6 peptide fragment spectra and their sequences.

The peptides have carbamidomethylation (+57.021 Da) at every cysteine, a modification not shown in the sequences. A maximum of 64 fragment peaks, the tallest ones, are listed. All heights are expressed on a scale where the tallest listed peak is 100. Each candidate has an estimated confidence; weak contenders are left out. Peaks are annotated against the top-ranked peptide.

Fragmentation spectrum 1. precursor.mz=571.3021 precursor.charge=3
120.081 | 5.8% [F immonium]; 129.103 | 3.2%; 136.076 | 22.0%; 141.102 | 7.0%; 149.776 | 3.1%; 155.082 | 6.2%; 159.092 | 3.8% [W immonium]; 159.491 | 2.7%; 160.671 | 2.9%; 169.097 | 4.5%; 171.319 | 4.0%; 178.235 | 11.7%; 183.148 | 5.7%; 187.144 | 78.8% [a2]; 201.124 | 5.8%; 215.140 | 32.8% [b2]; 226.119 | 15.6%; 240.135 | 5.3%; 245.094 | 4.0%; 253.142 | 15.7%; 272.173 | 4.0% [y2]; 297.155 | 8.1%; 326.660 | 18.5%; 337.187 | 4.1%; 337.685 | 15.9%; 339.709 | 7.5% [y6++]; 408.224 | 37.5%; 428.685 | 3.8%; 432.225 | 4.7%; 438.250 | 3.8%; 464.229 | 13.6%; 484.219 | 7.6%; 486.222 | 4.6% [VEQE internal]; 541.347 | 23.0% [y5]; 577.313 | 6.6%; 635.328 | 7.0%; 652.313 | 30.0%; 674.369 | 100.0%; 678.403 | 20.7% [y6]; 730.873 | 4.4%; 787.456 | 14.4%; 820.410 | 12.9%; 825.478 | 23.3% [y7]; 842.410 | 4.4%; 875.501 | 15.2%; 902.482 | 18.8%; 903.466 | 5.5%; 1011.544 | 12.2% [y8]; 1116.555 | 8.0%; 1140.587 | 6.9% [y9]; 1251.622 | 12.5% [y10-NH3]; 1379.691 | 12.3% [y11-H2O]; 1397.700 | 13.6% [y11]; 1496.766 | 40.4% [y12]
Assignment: TLVEQEWFHGVLPR selected as M+1 (prob. 0.98)
Mods: none; Elemental formula: C80H119N21O21; Calculated mass: 1709.8889 Da; Backbone bonds with an ion: 8 of 13; Measured neutral mass: 1710.884 Da (M+1 peak); Stretches of unproven order: T1-L2, E4-Q5, G10-L12, P13-R14

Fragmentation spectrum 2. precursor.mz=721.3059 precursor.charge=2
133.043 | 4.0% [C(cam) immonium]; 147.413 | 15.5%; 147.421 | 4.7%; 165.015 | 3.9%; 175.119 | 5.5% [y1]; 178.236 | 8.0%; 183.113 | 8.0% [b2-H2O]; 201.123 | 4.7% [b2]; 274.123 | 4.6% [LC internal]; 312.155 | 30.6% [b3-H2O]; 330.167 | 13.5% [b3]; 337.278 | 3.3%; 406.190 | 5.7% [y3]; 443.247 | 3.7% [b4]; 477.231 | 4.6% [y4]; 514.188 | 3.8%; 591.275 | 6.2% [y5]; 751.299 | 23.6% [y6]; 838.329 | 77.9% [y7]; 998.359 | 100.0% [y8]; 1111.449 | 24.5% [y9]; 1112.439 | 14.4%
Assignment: LSELCSCNAACR selected as M+1 (prob. 0.99)
Mods: only the fixed ones; Elemental formula: C54H93N19O21S3; Calculated mass: 1439.5956 Da; Backbone bonds with an ion: 9 of 11; Measured neutral mass: 1440.597 Da (M+1 peak); Stretches of unproven order: L1-S2, A10-C11

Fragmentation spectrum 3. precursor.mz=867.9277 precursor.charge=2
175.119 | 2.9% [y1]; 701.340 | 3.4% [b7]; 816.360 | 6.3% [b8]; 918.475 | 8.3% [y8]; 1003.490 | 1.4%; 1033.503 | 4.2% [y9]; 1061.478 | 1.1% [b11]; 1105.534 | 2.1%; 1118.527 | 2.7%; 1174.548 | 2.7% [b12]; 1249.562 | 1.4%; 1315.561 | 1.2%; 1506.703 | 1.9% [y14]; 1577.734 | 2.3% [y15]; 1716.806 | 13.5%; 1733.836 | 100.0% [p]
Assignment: RAPGGFDDGTSLWAQR selected as M+1 (prob. 0.90)
Mods: none; Elemental formula: C75H112N24O24; Calculated mass: 1732.8281 Da; Backbone bonds with an ion: 7 of 15; Measured neutral mass: 1733.841 Da (M+1 peak); Stretches of unproven order: P3-D7, G9-S11, W13-Q15

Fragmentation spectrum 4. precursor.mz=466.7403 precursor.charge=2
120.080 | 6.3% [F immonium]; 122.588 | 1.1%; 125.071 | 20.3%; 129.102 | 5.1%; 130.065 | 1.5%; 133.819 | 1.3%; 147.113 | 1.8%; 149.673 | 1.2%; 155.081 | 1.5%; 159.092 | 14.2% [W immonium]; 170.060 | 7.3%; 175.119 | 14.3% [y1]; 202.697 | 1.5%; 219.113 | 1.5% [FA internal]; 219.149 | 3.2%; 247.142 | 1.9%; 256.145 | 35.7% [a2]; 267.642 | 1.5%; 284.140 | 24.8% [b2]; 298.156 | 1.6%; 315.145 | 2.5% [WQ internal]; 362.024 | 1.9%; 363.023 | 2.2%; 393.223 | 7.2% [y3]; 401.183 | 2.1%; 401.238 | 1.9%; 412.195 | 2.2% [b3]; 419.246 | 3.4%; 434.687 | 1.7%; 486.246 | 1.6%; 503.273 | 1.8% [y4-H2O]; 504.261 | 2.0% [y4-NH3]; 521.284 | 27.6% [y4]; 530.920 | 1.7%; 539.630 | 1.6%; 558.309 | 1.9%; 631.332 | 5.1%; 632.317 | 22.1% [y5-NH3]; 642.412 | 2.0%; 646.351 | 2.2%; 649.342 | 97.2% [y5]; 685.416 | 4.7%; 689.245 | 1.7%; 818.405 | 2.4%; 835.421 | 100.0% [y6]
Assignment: PWQQFAR (prob. 0.99)
Mods: none; Elemental formula: C44H61N13O10; Calculated mass: 931.4664 Da; Backbone bonds with an ion: 5 of 6; Measured neutral mass: 931.466 Da; Stretches of unproven order: F5-A6

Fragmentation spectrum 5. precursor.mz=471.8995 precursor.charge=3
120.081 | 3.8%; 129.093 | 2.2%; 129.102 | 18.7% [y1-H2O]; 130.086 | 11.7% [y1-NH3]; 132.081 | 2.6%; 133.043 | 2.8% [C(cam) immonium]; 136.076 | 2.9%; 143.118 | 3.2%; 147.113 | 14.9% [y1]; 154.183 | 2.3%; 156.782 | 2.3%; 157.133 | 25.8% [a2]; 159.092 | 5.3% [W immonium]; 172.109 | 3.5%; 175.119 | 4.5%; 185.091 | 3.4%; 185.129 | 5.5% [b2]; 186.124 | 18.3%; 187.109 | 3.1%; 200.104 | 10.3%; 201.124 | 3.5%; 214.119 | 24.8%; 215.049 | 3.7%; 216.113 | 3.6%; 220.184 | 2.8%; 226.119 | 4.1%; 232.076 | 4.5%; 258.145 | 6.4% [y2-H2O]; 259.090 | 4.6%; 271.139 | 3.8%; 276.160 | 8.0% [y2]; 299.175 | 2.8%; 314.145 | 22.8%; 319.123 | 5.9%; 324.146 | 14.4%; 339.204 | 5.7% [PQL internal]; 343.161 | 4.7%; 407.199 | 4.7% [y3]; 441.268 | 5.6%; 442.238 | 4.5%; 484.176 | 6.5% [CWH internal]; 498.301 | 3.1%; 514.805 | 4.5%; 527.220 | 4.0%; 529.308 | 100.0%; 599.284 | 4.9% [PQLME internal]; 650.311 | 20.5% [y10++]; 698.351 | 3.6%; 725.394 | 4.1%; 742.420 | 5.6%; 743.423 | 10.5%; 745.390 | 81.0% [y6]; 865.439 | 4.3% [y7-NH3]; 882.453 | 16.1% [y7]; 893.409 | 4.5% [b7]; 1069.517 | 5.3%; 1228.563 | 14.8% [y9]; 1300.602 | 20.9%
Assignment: LACWHPQLMEK selected as M+1 (prob. 0.99)
Mods: only the fixed ones; Elemental formula: C63H97N17O16S2; Calculated mass: 1411.6741 Da; Backbone bonds with an ion: 8 of 10; Measured neutral mass: 1412.677 Da (M+1 peak); Stretches of unproven order: C3-W4, P6-Q7

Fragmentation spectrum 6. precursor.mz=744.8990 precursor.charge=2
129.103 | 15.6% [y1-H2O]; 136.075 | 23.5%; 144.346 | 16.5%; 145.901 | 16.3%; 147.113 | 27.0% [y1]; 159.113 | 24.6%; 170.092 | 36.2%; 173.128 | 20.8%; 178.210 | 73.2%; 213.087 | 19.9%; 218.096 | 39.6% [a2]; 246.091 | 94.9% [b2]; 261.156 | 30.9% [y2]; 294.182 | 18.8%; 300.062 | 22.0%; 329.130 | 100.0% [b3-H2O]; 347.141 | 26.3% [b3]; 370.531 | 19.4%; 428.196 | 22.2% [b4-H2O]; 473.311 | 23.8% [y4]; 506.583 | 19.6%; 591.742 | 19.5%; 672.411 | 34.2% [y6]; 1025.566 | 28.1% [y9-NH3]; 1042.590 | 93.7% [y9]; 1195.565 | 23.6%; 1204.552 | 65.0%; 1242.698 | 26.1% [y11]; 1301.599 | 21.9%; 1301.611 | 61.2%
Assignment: NMTVQEIAQVLNK selected as M+1 (prob. 0.99)
Mods: none; Elemental formula: C63H110N18O21S; Calculated mass: 1486.7814 Da; Backbone bonds with an ion: 7 of 12; Measured neutral mass: 1487.783 Da (M+1 peak); Stretches of unproven order: N1-M2, Q5-I7, A8-Q9, V10-L11

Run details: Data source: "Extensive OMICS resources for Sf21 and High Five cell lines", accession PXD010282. Organisms in this study: Spodoptera frugiperda and Trichoplusia ni. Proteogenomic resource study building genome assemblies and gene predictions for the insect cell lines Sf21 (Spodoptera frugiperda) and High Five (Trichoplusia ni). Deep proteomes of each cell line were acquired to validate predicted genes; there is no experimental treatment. Digested with trypsin. Multiply charged fragments may be listed at their singly charged m/z, since the data were charge-deconvoluted.